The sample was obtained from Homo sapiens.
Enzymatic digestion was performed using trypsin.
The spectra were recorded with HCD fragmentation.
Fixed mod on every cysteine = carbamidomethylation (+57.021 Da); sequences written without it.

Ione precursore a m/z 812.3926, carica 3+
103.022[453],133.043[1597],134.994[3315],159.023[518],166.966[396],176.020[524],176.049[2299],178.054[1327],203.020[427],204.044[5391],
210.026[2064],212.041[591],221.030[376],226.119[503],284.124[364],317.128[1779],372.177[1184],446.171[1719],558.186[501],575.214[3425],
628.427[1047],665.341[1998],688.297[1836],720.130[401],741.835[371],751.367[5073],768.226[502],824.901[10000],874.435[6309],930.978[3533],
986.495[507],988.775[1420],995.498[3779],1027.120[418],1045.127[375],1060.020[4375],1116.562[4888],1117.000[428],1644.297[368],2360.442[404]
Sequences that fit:
* [Carbamyl]-CLEELVFGDVENDEDALLRR: 90%
Modifications: carbamylation on the N-terminus
Molecular formula: C102H163N29O38S
Calculated mass: 2434.1435 Da
Precursor mass error: +5.1 ppm
Explained intensity: 79%
Source protein: U3 small nucleolar RNA-associated protein 18 homolog (UTP18, Q9Y5J1)
Peaks accounted for:
103.022[453] = ?,133.043[1597] = imm. C(cam),134.994[3315] = ?,159.023[518] = ?,166.966[396] = ?,176.020[524] = ?,176.049[2299] = a1,178.054[1327] = ?,203.020[427] = ?,204.044[5391] = b1,
210.026[2064] = ?,212.041[591] = ?,221.030[376] = ?,226.119[503] = ?,284.124[364] = ?,317.128[1779] = b2,372.177[1184] = LEE internal,446.171[1719] = b3,558.186[501] = ?,575.214[3425] = b4,
628.427[1047] = y5,665.341[1998] = y11++,688.297[1836] = b5,720.130[401] = ?,741.835[371] = ?,751.367[5073] = y13++,768.226[502] = ?,824.901[10000] = y14++,874.435[6309] = y15++,930.978[3533] = y16++,
986.495[507] = y17-H2O++,988.775[1420] = ?,995.498[3779] = y17++,1027.120[418] = ?,1045.127[375] = ?,1060.020[4375] = y18++,1116.562[4888] = y19++,1117.000[428] = ?,1644.297[368] = ?,2360.442[404] = ?